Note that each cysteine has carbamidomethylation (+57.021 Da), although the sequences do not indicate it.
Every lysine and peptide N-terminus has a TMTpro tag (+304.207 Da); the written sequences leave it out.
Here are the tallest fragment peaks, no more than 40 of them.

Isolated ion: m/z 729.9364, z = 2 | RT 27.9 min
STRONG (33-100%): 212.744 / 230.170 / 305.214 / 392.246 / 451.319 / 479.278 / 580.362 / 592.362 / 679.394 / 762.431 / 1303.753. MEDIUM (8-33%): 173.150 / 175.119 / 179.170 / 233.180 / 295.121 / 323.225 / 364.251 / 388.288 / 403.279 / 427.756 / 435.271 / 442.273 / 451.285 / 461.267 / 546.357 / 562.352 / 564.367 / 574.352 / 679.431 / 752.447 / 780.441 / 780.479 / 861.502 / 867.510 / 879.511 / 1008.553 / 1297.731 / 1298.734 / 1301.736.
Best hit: SSISTVEK
Estimated probability: 0.99
Alternatives: none
PTMs: only the fixed ones
Chemical formula: C51[13C]14H113N11[15N]4O21
Share of listed intensity explained: 66%
Protein: Solute carrier organic anion transporter family member 2B1 (Slco2b1, Q9JHI3)
Organism: Rattus norvegicus
Fragment matches:
- y1, 451.319
- b2, 479.278
- y2, 580.362
- b3, 592.362
- tag ion, 305.214
- b1, 392.246
- b4, 679.394
- b5-H2O, 762.431
- b5, 780.441
- y5, 867.510
- y3, 679.431
- b6, 879.511
- b7, 1008.553
- y4, 780.479
- b6-H2O, 861.502
- a3, 564.367
- a2, 451.285
- a1, 364.251
- b2-H2O, 461.267
- a5, 752.447
- y2-H2O, 562.352
- b3-H2O, 574.352

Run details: Biological source: Rattus norvegicus. Experimental condition: material: whole brain. Proteolysis was carried out with trypsin. Setup: Orbitrap Fusion, HCD.